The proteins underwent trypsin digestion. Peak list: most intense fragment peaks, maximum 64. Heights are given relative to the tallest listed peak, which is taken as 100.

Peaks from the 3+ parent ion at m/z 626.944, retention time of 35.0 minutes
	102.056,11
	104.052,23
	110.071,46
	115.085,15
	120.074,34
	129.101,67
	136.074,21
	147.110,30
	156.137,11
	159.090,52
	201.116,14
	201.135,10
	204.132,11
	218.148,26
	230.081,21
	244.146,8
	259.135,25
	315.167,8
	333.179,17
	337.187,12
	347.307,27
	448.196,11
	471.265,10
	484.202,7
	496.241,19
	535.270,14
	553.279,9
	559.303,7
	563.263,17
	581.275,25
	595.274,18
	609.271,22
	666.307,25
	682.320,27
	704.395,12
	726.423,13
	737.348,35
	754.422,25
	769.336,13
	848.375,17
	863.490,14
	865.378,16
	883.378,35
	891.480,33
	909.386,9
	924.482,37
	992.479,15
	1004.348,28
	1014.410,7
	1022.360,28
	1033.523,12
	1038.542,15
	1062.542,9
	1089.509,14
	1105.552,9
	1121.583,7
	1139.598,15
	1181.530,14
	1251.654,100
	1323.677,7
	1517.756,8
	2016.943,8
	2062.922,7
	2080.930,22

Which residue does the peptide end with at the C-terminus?
K, lysine.

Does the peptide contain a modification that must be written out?
None.

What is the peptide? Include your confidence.
APEGELGDNMQAAFDEGK
Conf.: 99%

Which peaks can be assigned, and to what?
  102.056 immonium E
  104.052 immonium M
  129.101 y(1)-H2O
  147.110 y(1)
  204.132 y(2)
  315.167 y(3)-H2O
  333.179 y(3)
  448.196 y(4)
  484.202 b(5)
  595.274 y(5)
  666.307 y(6)
  737.348 y(7)
  769.336 b(8)
  848.375 y(8)-NH3
  865.378 b(9)-H2O
  883.378 b(9)
  1014.410 b(10)

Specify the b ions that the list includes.
b5, b8, b9 and b10.

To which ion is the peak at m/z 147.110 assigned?
The m/z 147.110 peak is y(1), meaning the last residue (K), charge 1+.

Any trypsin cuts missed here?
No site was missed.

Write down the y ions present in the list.
y1, y2, y3, y4, y5, y6 and y7.